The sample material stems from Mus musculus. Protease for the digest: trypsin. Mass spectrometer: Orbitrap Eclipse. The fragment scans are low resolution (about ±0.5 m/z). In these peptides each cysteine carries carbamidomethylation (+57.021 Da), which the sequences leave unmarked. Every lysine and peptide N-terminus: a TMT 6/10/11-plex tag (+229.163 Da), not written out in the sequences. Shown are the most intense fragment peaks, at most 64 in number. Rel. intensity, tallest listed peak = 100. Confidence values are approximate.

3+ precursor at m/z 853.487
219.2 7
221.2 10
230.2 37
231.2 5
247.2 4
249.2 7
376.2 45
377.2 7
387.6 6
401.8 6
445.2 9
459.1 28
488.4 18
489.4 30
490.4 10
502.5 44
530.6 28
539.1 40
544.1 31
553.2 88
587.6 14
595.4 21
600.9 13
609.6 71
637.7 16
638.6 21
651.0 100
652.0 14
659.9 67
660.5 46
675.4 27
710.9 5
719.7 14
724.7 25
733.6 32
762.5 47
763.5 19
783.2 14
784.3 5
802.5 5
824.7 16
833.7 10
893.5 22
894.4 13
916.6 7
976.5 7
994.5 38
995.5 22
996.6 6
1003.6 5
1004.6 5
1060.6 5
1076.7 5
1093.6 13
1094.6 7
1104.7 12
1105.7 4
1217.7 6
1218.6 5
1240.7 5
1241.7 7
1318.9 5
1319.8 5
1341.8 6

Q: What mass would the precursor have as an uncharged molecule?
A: 2557.439 Da, calculated as (m/z − 1.00728) × 3.

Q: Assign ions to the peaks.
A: 651.0 (b8-H2O(2+)), 553.2 (b6(2+)), 609.6 (b7(2+)), 659.9 (b8(2+)), 762.5 (y5), 376.2 (y1), 502.5 (b5(2+)), 994.5 (y7), 733.6 (b9(2+)), 489.4 (y2), 459.1 (b4(2+)), 675.4 (y4), 893.5 (y6), 995.5 (y7 iso1), 763.5 (y5 iso1), 824.7 (b11-H2O(2+)), 587.6 (b1), 783.2 (b10(2+)), 1093.6 (y8), 894.4 (y6 iso1), 1104.7 (b6), 833.7 (b11(2+)), 490.4 (y2 iso1), 916.6 (b4), 1094.6 (y8 iso1), 377.2 (y1 iso1), 976.5 (y7-H2O), 401.8 (b3(2+)), 1341.8 (y10), 1217.7 (b7), 1240.7 (y9), 802.5 (b3), 1318.9 (b8), 1218.6 (b7 iso1), 1003.6 (b5), 1105.7 (b6 iso1)

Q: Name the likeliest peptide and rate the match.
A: KNTNSTLTFVTMSGELK [almost certain]

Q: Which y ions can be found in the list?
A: y1, y2, y4, y5, y6, y7, y8, y9 and y10.

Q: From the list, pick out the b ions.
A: b1, b3, b4, b5, b6, b7, b8, b9, b10 and b11.